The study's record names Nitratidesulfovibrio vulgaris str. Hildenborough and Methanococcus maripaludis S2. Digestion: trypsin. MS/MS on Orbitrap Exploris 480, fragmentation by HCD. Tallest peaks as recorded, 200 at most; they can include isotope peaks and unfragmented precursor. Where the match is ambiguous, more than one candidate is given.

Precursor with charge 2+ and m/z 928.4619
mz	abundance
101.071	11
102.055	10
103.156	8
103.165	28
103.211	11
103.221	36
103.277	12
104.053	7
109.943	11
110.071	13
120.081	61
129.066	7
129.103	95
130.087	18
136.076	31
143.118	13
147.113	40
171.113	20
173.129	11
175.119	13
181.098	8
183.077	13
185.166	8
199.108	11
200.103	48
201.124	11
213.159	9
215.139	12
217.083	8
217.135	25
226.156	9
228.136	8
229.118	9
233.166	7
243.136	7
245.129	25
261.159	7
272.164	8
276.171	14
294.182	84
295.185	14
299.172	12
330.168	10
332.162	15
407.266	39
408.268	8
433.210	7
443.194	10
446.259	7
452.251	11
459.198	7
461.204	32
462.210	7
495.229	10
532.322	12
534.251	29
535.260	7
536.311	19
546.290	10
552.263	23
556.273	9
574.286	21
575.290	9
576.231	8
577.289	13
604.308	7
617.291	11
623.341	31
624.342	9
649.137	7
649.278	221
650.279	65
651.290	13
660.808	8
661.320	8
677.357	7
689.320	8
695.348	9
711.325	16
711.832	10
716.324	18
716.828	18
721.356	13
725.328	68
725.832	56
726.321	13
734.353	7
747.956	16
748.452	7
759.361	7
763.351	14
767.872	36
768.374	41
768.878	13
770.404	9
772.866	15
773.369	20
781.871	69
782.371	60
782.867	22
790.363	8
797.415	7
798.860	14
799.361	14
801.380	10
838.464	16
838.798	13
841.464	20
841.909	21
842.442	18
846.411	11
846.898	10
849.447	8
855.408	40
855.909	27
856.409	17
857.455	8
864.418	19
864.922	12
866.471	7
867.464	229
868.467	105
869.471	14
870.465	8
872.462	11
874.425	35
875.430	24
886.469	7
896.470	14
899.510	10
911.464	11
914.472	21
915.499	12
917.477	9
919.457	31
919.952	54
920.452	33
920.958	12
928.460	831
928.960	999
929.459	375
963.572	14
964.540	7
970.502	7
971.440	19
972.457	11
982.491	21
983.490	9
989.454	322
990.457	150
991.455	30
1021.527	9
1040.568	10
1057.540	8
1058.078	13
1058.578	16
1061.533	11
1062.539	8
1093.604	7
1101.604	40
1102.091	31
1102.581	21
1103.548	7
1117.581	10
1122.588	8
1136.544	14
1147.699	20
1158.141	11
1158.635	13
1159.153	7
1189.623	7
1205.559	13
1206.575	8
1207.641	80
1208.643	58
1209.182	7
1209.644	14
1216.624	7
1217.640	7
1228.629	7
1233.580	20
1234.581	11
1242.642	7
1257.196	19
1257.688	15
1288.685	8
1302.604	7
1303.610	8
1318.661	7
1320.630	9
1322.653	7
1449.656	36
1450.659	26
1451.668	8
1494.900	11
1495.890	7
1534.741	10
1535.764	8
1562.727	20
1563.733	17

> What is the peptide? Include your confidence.
#1 (+42.01)-MFGRDPKDPFSEIFK [secure]

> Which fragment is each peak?
928.96 (precursor(2+) M+1), 928.46 (precursor(2+)), 929.46 (precursor(2+) M+2), 989.45 (b8), 867.46 (y7), 649.28 (b5), 990.46 (b8 M+1), 868.47 (y7 M+1), 129.10 (y1-H2O), 294.18 (y2), 1207.64 (y10), 781.87 (b13(2+)), 725.33 (b12(2+)), 650.28 (b5 M+1), 120.08 (imm(F)), 782.37 (b13(2+) M+1), 1208.64 (y10 M+1), 725.83 (b12(2+) M+1), 919.95 (precursor-NH3(2+)), 147.11 (y1), 855.41 (b14(2+)), 407.27 (y3), 1449.66 (b12), 874.43 (b7), 920.45 (precursor-NH3(2+) M+1), 461.20 (int. PFSE), 919.46 (precursor-H2O(2+)), 623.34 (y5), 991.46 (b8 M+2), 534.25 (b4), 855.91 (b14(2+) M+1), 1450.66 (b12 M+1), 245.13 (int. PF), 217.14 (int. PF-CO), 875.43 (b7 M+1), 782.87 (b13(2+) M+2), 574.29 (int. PFSEI), 982.49 (y8), 1562.73 (b13), 1233.58 (b10), 773.37 (b13-H2O(2+) M+1), 971.44 (b8-H2O), 536.31 (y4), 130.09 (y1-NH3), 716.83 (b12-H2O(2+) M+1), 716.32 (b12-H2O(2+)), 1563.73 (b13 M+1), 856.41 (b14(2+) M+2), 332.16 (int. PFS), 772.87 (b13-H2O(2+)), 295.19 (y2 M+1), 276.17 (y2-H2O), 869.47 (y7 M+2), 1209.64 (y10 M+2), 721.36 (int. PFSEIF), 920.96 (precursor-NH3(2+) M+2), 215.14 (int. EI-CO), 1234.58 (b10 M+1), 617.29 (b10(2+)), 102.06 (imm(E)), 1534.74 (a13), 495.23 (b8(2+)), 330.17 (int. SEI), 846.90 (b14-NH3(2+)), 983.49 (y8 M+1), 575.29 (int. PFSEI M+1), 624.34 (y5 M+1), 770.40 (y6), 226.16 (int. PK), 1451.67 (b12 M+2), 660.81 (b11(2+)), 217.08 (int. SE), 1303.61 (b11-H2O M+1), 849.45 (y7-H2O), 408.27 (y3 M+1), 233.17 (int. IF-CO), 261.16 (int. IF), 1302.60 (b11-H2O), 1189.62 (y10-H2O), 104.05 (imm(M)), 1322.65 (y11), 243.14 (int. EI), 462.21 (int. PFSE M+1)

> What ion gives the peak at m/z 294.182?
m/z 294.182 is y2: the last 2 residues (FK), charge 1+.

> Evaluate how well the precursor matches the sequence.
A theoretical m/z of 928.4560 puts the error at +6.3 ppm.

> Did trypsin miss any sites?
No cut occurred after R4 and K7, so the count is 2.

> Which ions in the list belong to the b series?
b4, b5, b7, b8, b10, b11, b12, b13 and b14.